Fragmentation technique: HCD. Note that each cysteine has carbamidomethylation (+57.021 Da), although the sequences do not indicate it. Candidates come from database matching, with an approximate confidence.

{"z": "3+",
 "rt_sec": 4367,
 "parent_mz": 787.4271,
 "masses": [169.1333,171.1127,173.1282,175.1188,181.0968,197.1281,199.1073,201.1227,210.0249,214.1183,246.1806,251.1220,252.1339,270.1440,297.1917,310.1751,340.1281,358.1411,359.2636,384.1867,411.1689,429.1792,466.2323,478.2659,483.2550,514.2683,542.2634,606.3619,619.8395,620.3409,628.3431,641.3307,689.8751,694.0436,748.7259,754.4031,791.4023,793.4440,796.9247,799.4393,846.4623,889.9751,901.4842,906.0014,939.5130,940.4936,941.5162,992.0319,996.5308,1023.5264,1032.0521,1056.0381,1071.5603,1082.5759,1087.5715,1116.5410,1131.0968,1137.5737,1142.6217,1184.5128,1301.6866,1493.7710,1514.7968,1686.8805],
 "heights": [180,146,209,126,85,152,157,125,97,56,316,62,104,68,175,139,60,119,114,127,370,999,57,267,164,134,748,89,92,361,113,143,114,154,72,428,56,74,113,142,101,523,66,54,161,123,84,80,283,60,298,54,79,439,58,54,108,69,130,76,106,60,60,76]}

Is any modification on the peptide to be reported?
None.

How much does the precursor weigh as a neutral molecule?
2359.259 Da, from (m/z − 1.00728) × 3.

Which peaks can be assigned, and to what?
169.1333  a2
197.1281  b2
252.1339  internal PTA-H2O
270.1440  internal PTA
297.1917  internal KPA
310.1751  y2
384.1867  internal PTAN
466.2323  b5-NH3
478.2659  y4
483.2550  b5
606.3619  y5
689.8751  y11++
754.4031  y20+++
796.9247  y13++
846.4623  y14++
889.9751  y15++
939.5130  y16++
996.5308  y17++
1023.5264  y18-NH3++
1032.0521  y18++
1082.5759  y19++
1131.0968  y20++
1493.7710  y12

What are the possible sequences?
1. VPTANVSVVDLTCRLEKPAKY 0.99